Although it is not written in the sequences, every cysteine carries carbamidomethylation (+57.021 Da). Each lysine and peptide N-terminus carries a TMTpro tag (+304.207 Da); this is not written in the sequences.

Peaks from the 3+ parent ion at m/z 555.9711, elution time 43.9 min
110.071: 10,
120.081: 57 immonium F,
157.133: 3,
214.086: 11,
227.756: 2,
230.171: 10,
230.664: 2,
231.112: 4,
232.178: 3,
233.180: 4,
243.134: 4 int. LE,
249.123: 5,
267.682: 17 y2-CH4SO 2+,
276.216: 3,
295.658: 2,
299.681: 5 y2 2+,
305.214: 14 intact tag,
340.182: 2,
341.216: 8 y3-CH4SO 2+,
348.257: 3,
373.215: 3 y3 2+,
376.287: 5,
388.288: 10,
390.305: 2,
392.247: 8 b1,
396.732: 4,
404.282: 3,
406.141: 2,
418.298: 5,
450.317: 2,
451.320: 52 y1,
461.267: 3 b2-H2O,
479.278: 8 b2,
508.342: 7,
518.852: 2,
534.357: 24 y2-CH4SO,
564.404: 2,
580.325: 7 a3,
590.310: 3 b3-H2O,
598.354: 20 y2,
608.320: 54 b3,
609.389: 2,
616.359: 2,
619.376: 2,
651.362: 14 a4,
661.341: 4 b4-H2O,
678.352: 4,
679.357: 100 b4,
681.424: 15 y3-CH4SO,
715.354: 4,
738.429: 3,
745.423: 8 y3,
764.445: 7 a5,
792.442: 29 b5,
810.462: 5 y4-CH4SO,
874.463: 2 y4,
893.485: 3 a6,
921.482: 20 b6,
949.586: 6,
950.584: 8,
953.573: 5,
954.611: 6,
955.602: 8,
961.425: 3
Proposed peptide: SSEALEFM[Oxidation]K (99%)
PTMs: oxidation on M8
Chemical formula: C61[13C]14H122N12[15N]4O23S
Precursor mass error: -1.5 ppm
Matched intensity: 75%
Bond coverage: 8 of 8
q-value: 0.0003
Protein match: BSD domain-containing protein 1 (BSDC1, Q9NW68)
Location: 25-33
Organism: Homo sapiens
Precursor neutral mass: 1664.891 Da
Order taken from the database: none

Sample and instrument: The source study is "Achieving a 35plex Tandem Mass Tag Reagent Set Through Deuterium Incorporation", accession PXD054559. The biological material was derived from Homo sapiens. Recorded for this sample: material: cells. Digest: trypsin. Fragmentation = HCD.